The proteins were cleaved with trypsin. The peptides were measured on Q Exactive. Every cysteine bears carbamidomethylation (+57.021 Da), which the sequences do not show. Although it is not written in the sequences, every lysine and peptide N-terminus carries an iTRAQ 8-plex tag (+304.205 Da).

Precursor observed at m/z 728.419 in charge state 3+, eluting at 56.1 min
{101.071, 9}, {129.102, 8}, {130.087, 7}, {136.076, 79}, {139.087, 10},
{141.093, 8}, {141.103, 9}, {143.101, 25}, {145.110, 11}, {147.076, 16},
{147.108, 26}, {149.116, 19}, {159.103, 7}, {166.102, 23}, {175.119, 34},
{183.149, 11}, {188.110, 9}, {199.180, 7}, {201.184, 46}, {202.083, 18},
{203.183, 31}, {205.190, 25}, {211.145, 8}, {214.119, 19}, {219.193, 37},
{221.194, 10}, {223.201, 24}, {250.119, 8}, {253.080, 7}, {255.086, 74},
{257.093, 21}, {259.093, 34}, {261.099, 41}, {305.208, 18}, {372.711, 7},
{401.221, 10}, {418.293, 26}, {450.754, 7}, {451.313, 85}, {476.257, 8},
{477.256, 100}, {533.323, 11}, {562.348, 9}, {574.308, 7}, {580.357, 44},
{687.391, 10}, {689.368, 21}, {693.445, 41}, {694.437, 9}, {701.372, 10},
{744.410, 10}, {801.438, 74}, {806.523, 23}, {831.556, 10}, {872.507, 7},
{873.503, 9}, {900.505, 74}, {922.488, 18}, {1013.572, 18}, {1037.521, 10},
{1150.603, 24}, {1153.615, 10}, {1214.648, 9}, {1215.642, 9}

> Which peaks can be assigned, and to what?
mz,ion
451.31,y1
580.36,y2
693.45,y3
806.52,y4
477.26,b2
574.31,b3
687.39,b4
744.41,b5
801.44,b6
900.51,b7
1013.57,b8
1214.65,b10
562.35,y2-H2O
1153.62,y7-NH3
872.51,a7
136.08,immonium Y
305.21,intact tag
1215.64,b10 iso1

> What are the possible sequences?
GDPLGGVISNYLLEK - 99%

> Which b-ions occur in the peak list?
b2, b3, b4, b5, b6, b7, b8 and b10.